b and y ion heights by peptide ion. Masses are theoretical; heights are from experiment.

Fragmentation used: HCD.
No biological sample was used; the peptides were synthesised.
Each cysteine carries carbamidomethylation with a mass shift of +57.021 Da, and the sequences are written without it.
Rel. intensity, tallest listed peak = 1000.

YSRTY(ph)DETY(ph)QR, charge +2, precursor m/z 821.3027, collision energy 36
  866.31/1000 [b6]
  175.12/880 [y1]
  647.25/590 [y4]
  776.30/440 [y5]
  739.77/330 [y10(2+)]
  303.18/320 [y2]
  407.20/320 [b3]
  891.32/300 [y6]
  1235.40/290 [y8]
  546.21/270 [y3]
  995.35/260 [b7]
  1134.35/230 [y7]
  508.25/150 [b4]
  696.26/110 [y9(2+)]
  1096.40/110 [b8]
  751.28/90 [b5]
  251.10/70 [b2]

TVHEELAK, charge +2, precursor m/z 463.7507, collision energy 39
  147.11/1000 [y1]
  363.69/840 [y6(2+)]
  726.38/550 [y6]
  589.32/360 [y5]
  218.15/320 [y2]
  596.27/270 [b5]
  338.18/260 [b3]
  460.28/240 [y4]
  201.12/120 [b2]
  467.22/110 [b4]
  331.23/100 [y3]

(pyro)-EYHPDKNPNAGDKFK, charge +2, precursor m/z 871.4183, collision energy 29
  412.16/1000 [b3]
  1330.68/720 [y12]
  876.46/360 [y8]
  798.37/300 [b14(2+)]
  422.28/280 [y3]
  665.84/230 [y12(2+)]
  724.83/230 [b13(2+)]
  990.50/210 [y9]
  294.18/200 [y2]
  624.24/200 [b5]
  734.37/200 [y13(2+)]
  752.34/200 [b6]
  1118.60/200 [y10]
  1320.56/160 [b12]
  866.38/150 [b7]
  1148.51/90 [b10]
  1448.66/90 [b13]
  665.36/80 [y6]
  594.32/70 [y5]
  660.78/70 [b12(2+)]
  1233.62/70 [y11]
  147.11/50 [y1]
  509.21/50 [b4]
  1077.47/50 [b9]

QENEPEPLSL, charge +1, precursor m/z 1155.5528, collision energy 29
  429.27/1000 [y4]
  655.37/900 [y6]
  727.29/310 [b6]
  501.19/300 [b4]
  937.43/150 [b8]
  1024.46/80 [b9]
  258.11/60 [b2]
  372.15/50 [b3]
  784.41/50 [y7]
  598.25/40 [b5]
  898.45/40 [y8]
  219.13/30 [y2]
  558.31/30 [y5]
  332.22/20 [y3]
  824.34/20 [b7]

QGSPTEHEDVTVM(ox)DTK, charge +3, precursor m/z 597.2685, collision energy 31
  591.26/1000 [b11(2+)]
  710.34/440 [y6]
  248.16/390 [y2]
  759.34/370 [y13(2+)]
  510.22/230 [y4]
  609.29/220 [y5]
  710.82/190 [y12(2+)]
  595.77/170 [y10(2+)]
  831.37/140 [y15(2+)]
  924.43/140 [y8]
  802.86/130 [y14(2+)]
  147.11/110 [y1]
  1053.48/110 [y9]
  809.41/100 [y7]
  186.09/70 [b2]
  363.19/70 [y3]
  273.12/60 [b3]
  660.29/50 [y11(2+)]
  355.67/40 [y6(2+)]
  305.15/10 [y5(2+)]
  540.73/10 [b10(2+)]
  1190.54/10 [y10]

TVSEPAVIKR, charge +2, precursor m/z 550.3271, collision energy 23
  899.53/1000 [y8]
  683.46/660 [y6]
  450.27/590 [y8(2+)]
  201.12/470 [b2]
  417.20/130 [b4]
  342.23/100 [y6(2+)]
  812.50/90 [y7]
  288.16/60 [b3]
  499.80/60 [y9(2+)]
  175.12/30 [y1]
  406.75/30 [y7(2+)]
  416.30/30 [y3]
  303.21/20 [y2]
  515.37/20 [y4]
  586.40/20 [y5]
  684.36/10 [b7]
  797.44/10 [b8]

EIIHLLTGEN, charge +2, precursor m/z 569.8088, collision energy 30
  133.06/1000 [y1]
  606.36/390 [b5]
  719.45/250 [b6]
  493.28/240 [b4]
  1006.56/190 [b9]
  820.49/160 [b7]
  243.13/110 [b2]
  420.17/110 [y4]
  319.12/80 [y3]
  877.51/80 [b8]
  262.10/50 [y2]
  439.26/50 [b8(2+)]

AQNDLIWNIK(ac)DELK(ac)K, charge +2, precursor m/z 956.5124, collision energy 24
  1257.68/1000 [y9]
  1071.60/400 [y8]
  1370.77/330 [y10]
  844.48/250 [y6]
  655.34/240 [b6]
  542.26/200 [b5]
  957.56/150 [y7]
  429.17/140 [b4]
  674.37/110 [y5]
  200.10/100 [b2]
  841.42/100 [b7]
  317.22/90 [y2]
  1068.55/80 [b9]
  1483.85/80 [y11]
  559.34/70 [y4]
  147.11/60 [y1]
  1598.88/60 [y12]
  1712.92/50 [y13]
  430.30/40 [y3]
  1238.65/40 [b10]
  314.15/30 [b3]
  856.96/30 [y13(2+)]
  955.46/30 [b8]
  1353.68/30 [b11]
  920.99/10 [y14(2+)]
  1595.81/10 [b13]

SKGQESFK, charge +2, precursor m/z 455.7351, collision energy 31
  695.34/1000 [y6]
  216.13/140 [b2]
  412.22/140 [y7(2+)]
  147.11/130 [y1]
  381.21/120 [y3]
  294.18/90 [y2]
  510.26/70 [y4]
  638.31/50 [y5]
  823.43/30 [y7]
  530.26/20 [b5]
  764.36/20 [b7]
  617.29/10 [b6]

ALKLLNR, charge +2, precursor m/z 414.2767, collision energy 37
  515.33/1000 [y4]
  402.25/530 [y3]
  643.42/460 [y5]
  175.12/290 [y1]
  289.16/110 [y2]
  322.22/110 [y5(2+)]
  185.13/60 [b2]
  426.31/40 [b4]
  756.51/20 [y6]
  313.22/10 [b3]
  378.76/10 [y6(2+)]

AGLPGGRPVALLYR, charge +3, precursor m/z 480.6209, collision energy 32
  599.86/1000 [y11(2+)]
  551.33/400 [y10(2+)]
  551.84/220 [b12(2+)]
  831.51/60 [y7]
  175.12/40 [y1]
  522.82/40 [y9(2+)]
  684.91/30 [y13(2+)]
  242.15/20 [b3]
  338.18/20 [y2]
  451.27/20 [y3]
  564.35/20 [y4]
  656.40/10 [y12(2+)]

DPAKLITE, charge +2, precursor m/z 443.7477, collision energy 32
  148.06/1000 [y1]
  249.11/900 [y2]
  525.30/520 [b5]
  386.23/340 [y7(2+)]
  674.41/270 [y6]
  213.09/260 [b2]
  638.39/260 [b6]
  412.22/240 [b4]
  284.12/190 [b3]
  603.37/140 [y5]
  739.43/60 [b7]
  362.19/30 [y3]
  370.22/20 [b7(2+)]
  475.28/20 [y4]
  771.46/20 [y7]

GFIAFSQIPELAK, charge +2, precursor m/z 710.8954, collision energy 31
  557.33/1000 [y5]
  318.18/620 [b3]
  885.50/550 [y8]
  1032.57/480 [y9]
  1103.61/350 [y10]
  205.10/230 [b2]
  389.22/230 [b4]
  670.41/220 [y6]
  798.47/130 [y7]
  218.15/110 [y2]
  331.23/90 [y3]
  147.11/70 [y1]
  536.29/50 [b5]
  751.38/40 [b7]
  864.46/40 [b8]
  460.28/30 [y4]
  516.79/30 [y9(2+)]
  623.32/20 [b6]
  1216.69/20 [y11]

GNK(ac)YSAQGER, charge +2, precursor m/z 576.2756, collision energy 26
  647.31/1000 [y6]
  810.37/950 [y7]
  342.18/870 [b3]
  490.74/490 [y8(2+)]
  361.18/310 [y3]
  560.28/280 [y5]
  489.24/190 [y4]
  175.12/180 [y1]
  980.48/160 [y8]
  172.07/50 [b2]